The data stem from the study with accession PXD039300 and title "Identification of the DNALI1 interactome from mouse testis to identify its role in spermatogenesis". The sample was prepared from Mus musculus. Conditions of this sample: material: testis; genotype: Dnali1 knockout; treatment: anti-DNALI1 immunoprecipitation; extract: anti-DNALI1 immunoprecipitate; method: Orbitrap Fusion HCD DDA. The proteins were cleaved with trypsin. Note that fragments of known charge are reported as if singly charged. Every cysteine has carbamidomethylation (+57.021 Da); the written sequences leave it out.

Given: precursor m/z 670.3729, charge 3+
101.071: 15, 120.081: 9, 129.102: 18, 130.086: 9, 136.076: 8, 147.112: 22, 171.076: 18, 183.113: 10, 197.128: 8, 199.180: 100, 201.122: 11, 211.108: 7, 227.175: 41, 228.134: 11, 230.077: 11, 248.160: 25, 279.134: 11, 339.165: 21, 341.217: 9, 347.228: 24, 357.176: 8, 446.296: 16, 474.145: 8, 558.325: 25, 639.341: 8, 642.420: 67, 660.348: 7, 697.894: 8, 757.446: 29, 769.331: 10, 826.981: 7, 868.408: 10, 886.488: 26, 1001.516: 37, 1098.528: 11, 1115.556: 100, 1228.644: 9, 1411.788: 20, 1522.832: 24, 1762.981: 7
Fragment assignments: 147.112 (y1); 558.325 (y6); 171.076 (b1); 639.341 (b5); 129.102 (y1-H2O); 130.086 (y1-NH3); 101.071 (imm(Q))
Peptide call: [+42.0106]-QVQLQQSGAELVKPGASVK (possible, 55%)
Neutral mass: 2008.097 Da